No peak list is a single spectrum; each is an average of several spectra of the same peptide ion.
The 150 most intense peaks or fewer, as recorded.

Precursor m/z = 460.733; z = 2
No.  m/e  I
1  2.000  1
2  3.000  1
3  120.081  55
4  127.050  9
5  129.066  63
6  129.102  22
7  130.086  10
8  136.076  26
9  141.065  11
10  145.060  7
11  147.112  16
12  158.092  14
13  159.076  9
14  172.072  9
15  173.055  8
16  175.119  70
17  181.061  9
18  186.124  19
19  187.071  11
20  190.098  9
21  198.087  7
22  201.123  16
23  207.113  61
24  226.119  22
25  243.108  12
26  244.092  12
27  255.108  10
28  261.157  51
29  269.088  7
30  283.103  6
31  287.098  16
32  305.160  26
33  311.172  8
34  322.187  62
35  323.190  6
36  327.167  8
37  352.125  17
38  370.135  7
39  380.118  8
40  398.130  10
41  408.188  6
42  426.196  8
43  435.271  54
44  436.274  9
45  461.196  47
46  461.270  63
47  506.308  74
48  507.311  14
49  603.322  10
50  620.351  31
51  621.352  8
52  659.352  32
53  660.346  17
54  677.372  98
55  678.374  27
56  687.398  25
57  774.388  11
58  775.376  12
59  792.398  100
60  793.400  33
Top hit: GADGNALFR
Certainty: 0.99
PTMs: none; Theoretical neutral mass: 919.4512 Da; Intensity explained: 66%; Protein match: Succinate--CoA ligase [ADP-forming] subunit beta (sucC, P0A836); Residues: 217-225; Organism: Escherichia coli; Order not fixed by the main ion series: G1-A2
Fragment ions: Imm-F at 120.081 | b2 at 129.066 | int. DG-CO at 145.060 | y1-NH3 at 158.092 | int. AD-CO at 159.076 | int. GN at 172.072 | int. DG at 173.055 | y1 at 175.119 | int. AD at 187.071 | int. GNA at 243.108 | b3 at 244.092 | int. LF at 261.157 | b4-H2O at 283.103 | int. DGN at 287.098 | y2-NH3 at 305.160 | y2 at 322.187 | y2 isotope at 323.190 | b5-NH3 at 398.130 | y3 at 435.271 | y3 isotope at 436.274 | y4 at 506.308 | y4 isotope at 507.311 | y5-NH3 at 603.322 | y5 at 620.351 | y5 isotope at 621.352 | y6-NH3 at 660.346 | y6 at 677.372 | y6 isotope at 678.374 | y7-H2O at 774.388 | y7-NH3 at 775.376 | y7 at 792.398 | y7 isotope at 793.400

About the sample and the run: The specimen is from Escherichia coli. Fragmented by HCD.